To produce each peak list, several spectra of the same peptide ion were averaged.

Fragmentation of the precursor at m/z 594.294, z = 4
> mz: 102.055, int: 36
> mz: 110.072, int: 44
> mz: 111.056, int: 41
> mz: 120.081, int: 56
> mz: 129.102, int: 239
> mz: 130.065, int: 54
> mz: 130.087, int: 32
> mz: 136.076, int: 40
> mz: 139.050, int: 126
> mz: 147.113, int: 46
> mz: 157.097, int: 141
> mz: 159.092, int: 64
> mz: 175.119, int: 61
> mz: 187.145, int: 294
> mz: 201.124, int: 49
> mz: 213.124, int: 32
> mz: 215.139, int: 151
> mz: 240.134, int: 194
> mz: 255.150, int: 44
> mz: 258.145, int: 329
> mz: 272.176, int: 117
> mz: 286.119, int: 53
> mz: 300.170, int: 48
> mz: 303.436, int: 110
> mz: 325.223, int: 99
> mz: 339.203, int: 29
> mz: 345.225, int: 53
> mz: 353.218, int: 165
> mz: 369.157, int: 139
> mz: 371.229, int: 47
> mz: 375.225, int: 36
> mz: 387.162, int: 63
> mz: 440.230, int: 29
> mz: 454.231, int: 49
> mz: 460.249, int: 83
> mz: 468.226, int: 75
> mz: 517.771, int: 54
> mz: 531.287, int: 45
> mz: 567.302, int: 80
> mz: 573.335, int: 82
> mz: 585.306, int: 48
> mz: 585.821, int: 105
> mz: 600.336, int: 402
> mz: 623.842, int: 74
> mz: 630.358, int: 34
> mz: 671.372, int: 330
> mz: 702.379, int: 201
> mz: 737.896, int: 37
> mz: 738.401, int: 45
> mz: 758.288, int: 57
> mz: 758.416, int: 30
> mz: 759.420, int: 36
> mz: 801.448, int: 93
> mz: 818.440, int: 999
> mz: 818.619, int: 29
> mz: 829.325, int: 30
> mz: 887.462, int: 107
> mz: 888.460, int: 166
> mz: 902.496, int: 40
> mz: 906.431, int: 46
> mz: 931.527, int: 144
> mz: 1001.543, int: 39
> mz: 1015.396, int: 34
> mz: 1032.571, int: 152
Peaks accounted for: y1+ 147.113, y6+ 573.335, y7+ 702.379, y9+ 906.431, y10++ 517.771, y11++ 567.302, y12++ 623.842, y14++ 737.896, b6+ 758.288, b7+ 829.325, b9+ 1015.396, y1-H2O+ 129.102, y1-NH3+ 130.087, y2-NH3+ 201.124, y13-H2O++ 671.372, Imm-E 102.055, Imm-H 110.072, Imm-W 159.092, y14++ M+1 738.401
Leading candidate: HM(ox)GWTEAADLIVKGM(ox)EGAINAK (confidence 98%)
Monoisotopic mass: 2373.1457 Da
Matched intensity: 23%

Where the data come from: The origin of the sample is Escherichia coli. Fragmentation was done with HCD.